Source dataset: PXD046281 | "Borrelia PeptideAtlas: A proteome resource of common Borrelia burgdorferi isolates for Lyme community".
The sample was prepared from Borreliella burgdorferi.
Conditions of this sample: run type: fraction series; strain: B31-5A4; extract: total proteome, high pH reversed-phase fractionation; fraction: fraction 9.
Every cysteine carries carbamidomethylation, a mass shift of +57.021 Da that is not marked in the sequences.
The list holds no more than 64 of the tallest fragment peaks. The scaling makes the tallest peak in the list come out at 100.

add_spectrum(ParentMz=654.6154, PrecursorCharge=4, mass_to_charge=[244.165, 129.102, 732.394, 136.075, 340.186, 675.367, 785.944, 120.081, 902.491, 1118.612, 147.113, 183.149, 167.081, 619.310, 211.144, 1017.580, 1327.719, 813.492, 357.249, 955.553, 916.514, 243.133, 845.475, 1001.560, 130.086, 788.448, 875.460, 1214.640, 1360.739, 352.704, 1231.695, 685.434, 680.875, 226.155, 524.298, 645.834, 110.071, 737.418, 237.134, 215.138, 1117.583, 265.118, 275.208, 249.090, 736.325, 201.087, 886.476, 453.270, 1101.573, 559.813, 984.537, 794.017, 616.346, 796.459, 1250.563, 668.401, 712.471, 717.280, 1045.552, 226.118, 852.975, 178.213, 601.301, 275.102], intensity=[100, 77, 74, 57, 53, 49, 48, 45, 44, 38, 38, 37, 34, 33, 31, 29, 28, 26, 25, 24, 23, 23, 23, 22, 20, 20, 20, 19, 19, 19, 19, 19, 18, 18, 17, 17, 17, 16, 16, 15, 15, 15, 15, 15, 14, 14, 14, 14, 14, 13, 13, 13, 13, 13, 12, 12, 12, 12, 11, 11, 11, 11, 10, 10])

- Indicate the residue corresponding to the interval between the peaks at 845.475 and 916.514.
  A gap of 71.039 fits alanine (A), residue mass 71.037.

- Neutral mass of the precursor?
  Taking the proton mass 1.00728 off the m/z and then multiplying by 4 gives 2614.432 Da.

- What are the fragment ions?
  129.102 y1-H2O
130.086 y1-NH3
136.075 imm(Y)
147.113 y1
183.149 int PL-CO
201.087 int AE
211.144 int PL
215.138 int TI
226.155 y2-H2O
243.133 int EI
244.165 y2
249.090 b2
340.186 int EPL
357.249 y3
453.270 int PLEI
524.298 y13^3+
559.813 y9^2+
601.301 b5-H2O
619.310 b5
668.401 b6-CH4SO
680.875 y11^2+
712.471 y6
732.394 b6
737.418 y12^2+
785.944 y13^2+
845.475 b7
916.514 b8
955.553 y8
1045.552 b9
1118.612 y9
1231.695 y10
1360.739 y11

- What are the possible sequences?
  M[+15.9949]TIKEIIAEPLEIYNENKILPK
P(correct): 0.99

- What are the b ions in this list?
  b2, b5, b6, b7, b8 and b9.

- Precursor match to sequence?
  We calculate m/z 654.6146, so the error is +1.3 ppm.

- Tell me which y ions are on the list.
  y1, y2, y3, y6, y8, y9, y10, y11, y12 and y13.